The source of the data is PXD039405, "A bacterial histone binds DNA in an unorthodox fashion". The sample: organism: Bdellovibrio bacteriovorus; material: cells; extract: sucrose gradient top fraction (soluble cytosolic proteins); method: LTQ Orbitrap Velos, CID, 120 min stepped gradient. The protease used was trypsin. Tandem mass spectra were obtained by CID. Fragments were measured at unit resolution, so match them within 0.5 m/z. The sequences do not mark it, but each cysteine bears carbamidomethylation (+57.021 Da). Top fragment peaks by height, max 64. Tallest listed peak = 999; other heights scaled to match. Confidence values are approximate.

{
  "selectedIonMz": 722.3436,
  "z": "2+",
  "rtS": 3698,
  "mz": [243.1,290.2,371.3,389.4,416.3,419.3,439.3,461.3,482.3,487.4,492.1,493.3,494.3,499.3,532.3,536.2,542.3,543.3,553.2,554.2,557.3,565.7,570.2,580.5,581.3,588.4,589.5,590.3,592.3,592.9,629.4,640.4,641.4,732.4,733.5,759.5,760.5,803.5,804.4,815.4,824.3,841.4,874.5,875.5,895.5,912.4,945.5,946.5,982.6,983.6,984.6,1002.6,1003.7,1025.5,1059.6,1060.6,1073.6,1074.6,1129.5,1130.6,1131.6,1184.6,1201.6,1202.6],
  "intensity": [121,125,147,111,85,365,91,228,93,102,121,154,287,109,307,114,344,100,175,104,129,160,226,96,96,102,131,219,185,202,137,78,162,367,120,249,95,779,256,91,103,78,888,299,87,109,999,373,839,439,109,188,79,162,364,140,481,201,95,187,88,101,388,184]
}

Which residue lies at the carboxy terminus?
R (arginine).

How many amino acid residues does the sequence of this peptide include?
13 residues in total.

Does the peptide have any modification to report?
No modifications to list.

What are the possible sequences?
NQQQAAAEAIEDR [99%]

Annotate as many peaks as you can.
243.1 is b2 | 290.2 is y2 | 371.3 is b3 | 419.3 is y3 | 482.3 is b4-NH3 | 499.3 is b4 | 532.3 is y4 | 542.3 is a5 | 553.2 is b5-NH3 | 570.2 is b5 | 641.4 is b6 | 732.4 is y6 | 733.5 is y6 isotope | 803.5 is y7 | 804.4 is y7 isotope | 824.3 is b8-NH3 | 841.4 is b8 | 874.5 is y8 | 875.5 is y8 isotope | 895.5 is b9-NH3 | 912.4 is b9 | 945.5 is y9 | 946.5 is y9 isotope | 1025.5 is b10 | 1073.6 is y10 | 1074.6 is y10 isotope | 1184.6 is y11-NH3 | 1201.6 is y11 | 1202.6 is y11 isotope